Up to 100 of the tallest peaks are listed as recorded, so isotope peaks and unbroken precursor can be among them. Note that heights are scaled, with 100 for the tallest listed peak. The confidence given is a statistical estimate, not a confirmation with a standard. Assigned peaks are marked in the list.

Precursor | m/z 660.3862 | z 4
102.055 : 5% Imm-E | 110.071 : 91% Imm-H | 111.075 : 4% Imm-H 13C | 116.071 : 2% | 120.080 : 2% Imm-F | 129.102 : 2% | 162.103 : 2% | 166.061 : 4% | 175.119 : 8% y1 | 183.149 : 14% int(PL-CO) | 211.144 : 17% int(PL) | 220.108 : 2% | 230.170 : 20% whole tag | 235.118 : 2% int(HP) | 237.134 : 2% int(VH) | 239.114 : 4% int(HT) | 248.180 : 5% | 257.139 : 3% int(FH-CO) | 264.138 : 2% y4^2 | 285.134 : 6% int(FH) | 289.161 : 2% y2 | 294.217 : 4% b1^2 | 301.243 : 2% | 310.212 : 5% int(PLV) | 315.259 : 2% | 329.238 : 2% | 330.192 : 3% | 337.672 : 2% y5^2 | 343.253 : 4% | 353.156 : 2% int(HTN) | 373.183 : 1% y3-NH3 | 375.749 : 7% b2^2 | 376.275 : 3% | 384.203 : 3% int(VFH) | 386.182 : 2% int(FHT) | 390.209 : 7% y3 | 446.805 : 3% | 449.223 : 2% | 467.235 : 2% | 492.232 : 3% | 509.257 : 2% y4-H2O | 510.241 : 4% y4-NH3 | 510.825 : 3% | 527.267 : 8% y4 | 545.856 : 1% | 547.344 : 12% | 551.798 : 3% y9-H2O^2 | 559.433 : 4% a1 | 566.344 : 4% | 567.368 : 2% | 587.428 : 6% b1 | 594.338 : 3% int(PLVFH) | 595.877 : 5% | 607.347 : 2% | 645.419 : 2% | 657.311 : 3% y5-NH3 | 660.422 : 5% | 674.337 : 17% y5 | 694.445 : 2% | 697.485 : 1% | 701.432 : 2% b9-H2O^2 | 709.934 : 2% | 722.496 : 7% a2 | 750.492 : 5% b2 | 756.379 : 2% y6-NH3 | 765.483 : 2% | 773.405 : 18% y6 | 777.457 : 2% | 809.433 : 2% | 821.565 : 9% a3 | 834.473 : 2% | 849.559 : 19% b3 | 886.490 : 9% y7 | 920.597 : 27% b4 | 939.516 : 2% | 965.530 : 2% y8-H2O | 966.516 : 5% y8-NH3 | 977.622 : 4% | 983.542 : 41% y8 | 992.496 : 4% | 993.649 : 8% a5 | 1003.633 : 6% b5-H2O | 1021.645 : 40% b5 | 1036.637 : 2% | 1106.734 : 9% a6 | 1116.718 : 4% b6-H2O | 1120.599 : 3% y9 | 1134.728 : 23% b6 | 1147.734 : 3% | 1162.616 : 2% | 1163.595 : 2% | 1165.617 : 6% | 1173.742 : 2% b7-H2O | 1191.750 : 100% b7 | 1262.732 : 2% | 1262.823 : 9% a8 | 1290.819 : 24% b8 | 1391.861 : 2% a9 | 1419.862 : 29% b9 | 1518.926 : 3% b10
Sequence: (+229.16)-K(+229.16)YVATLGVEVHPLVFHTNR, confident, 99%
Monoisotopic mass: 2637.5161 Da; Precursor error: -0.1 ppm; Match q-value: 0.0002; Protein: GTP-binding nuclear protein Ran (RAN, P62826); Protein positions: 38-56; Order taken from the database: none

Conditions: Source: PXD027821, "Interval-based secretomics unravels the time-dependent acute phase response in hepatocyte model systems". Origin (species): Homo sapiens. The protein sample was treated with trypsin for digestion. The data come from Q Exactive.